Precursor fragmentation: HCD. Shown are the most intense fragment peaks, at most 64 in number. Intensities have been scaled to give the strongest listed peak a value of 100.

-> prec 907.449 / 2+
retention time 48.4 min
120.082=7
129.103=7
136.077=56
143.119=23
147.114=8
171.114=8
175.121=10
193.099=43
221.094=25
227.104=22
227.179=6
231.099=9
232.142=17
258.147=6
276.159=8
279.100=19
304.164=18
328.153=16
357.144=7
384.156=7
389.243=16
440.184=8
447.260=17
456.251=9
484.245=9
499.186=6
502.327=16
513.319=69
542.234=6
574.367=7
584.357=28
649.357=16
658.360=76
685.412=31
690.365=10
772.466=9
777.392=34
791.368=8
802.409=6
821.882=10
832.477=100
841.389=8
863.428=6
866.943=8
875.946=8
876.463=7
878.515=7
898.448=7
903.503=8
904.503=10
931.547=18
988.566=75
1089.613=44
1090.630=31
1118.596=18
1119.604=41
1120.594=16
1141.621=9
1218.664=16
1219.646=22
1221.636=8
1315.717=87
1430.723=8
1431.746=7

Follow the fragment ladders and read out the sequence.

With m/z 907.449 and charge 2+, the precursor has a neutral mass of 1812.883 Da.

y ladder from the C-terminus, baseline water + proton = 19.018:
y1 175.121: +156.103 = R
y2 232.142: +57.021 = G
y ion 513.319: +281.177 = a gap of unknown composition
y ion 584.357: +71.038 = A
y ion 685.412: +101.055 = T
y ion 832.477: +147.065 = F
y ion 931.547: +99.070 = V
y ion 988.566: +57.019 = G
y ion 1089.613: +101.047 = T
y ion 1218.664: +129.051 = E
y ion 1315.717: +97.053 = P
The whole peptide (MH+) lies 498.17 above the last y ion, matching a gap of unknown composition

b ladder (N-terminus first), start = proton (1.007):
b2 221.094: +220.087 = possibly G + Y
b3 384.156: +163.062 = Y
b4 499.186: +115.030 = D

Sequence with mass gaps: [220.087 Da]YDPETGVFTA[281.177 Da]GR.

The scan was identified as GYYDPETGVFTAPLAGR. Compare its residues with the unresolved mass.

The gap of 220.087 is GY, calculated 220.085.
The gap of 281.177 is PLA, calculated 281.174.
Total: 1812.868 Da calculated, 1812.883 Da from the precursor.

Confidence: very high, 99%
Interpreted peaks:
y8 832.477
y13 1315.717
y13++ 658.360
y10 988.566
y5 513.319
Y immonium 136.077
y11 1089.613
a2 193.099
y7 685.412
y6 584.357
b2 221.094
int(PE) 227.104
int(YD) 279.100
y9 931.547
y2 232.142
y13-H2O++ 649.357
y12 1218.664
int(PET) 328.153
y1 175.121
int(PETGV) 484.245
int(ET) 231.099
y14 1430.723
b3 384.156
F immonium 120.082
precursor-H2O++ 898.448
int(TGV) 258.147
b4 499.186